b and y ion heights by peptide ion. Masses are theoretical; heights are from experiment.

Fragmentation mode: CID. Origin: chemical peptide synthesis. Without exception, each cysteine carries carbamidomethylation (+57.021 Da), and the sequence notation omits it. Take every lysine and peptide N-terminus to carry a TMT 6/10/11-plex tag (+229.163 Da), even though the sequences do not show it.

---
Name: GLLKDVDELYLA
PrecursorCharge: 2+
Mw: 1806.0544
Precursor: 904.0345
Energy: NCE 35
moz: [802.9686, 721.4370, 859.5107, 600.3737, 664.8950, 870.6177, 985.6447, 542.8602, 1199.7400, 1441.8667, 723.3560, 513.3598, 1084.7130, 1294.7092, 1328.7826]
rel_int: [100, 64, 62, 38, 32, 4, 4, 3, 3, 3, 2, 1, 1, 1, 1]
assignment: ["b10++", "b9++", "b11++", "b7++", "b8++", "b4", "b5", "b6++", "b7", "b9", "y6", "b3", "b6", "y9", "b8"]

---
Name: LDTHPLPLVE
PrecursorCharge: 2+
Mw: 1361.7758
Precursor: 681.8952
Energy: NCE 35
moz: [906.5247, 608.3686, 457.2657, 559.3289, 696.3878, 453.7660, 458.2812, 667.4025, 905.5091, 247.1288, 502.2923, 397.2239, 793.4406, 570.3497]
rel_int: [100, 77, 50, 49, 33, 25, 25, 13, 11, 5, 5, 3, 2, 1]
assignment: ["b6", "b9++", "y4", "b3", "b4", "b6++", "b2", "y6", "y8", "y2", "b7++", "b5++", "b5", "y5"]

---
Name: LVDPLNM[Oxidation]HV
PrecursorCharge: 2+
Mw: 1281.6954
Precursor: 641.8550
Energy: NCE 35
moz: [557.3496, 726.3604, 583.3155, 1028.5648, 767.4865, 881.5294, 255.1452, 343.2543, 516.2235, 442.3227, 402.1806, 841.3873, 940.4557, 315.1574, 470.7315]
rel_int: [100, 70, 42, 11, 6, 6, 4, 4, 4, 3, 2, 2, 2, 1, 1]
assignment: ["b3", "y6", "b8++", "b7", "b5", "b6", "y2", "b1", "y4", "b2", "y3", "y7", "y8", "y5++", "y8++"]